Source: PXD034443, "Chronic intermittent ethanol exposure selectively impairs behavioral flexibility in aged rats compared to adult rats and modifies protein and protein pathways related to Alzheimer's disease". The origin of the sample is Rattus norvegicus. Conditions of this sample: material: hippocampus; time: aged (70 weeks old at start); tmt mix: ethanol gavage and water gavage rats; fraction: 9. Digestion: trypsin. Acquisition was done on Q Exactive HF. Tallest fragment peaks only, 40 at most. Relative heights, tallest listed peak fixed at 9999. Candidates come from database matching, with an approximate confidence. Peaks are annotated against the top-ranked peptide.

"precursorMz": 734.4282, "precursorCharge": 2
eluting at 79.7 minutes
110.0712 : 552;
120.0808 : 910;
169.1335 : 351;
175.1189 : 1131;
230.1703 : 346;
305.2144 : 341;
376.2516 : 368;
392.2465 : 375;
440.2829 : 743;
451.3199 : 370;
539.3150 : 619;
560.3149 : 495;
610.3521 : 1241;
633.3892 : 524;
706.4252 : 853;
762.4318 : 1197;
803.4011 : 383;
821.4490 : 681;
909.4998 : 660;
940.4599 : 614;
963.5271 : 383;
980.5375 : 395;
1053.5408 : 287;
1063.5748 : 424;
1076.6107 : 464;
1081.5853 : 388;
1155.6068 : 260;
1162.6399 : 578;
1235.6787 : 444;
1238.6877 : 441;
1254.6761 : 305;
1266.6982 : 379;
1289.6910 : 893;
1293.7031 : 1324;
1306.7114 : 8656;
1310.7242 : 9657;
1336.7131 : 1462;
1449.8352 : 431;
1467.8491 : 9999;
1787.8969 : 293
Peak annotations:
y1 +R	175.1189
y6	706.4252
y8 +QE	963.5271
y9 +L	1076.6107
b1 +(tmtpro)-S	392.2465
b3 +LQ	633.3892
b4 +E	762.4318
b5 +F	909.4998
b6 +A	980.5375
b7 +T	1081.5853
b7-H2O	1063.5748
b8-H2O	1162.6399
prec	1467.8491
imm. F	120.0808
tag ion	305.2144
Peptide call: (tmtpro)-SLQEFATVLR 99%
Formula: C60[13C]7H111N15[15N]2O19; Backbone bonds with an ion: 8 of 9; Protein's organism: Rattus norvegicus; Stretches of unproven order: V8-L9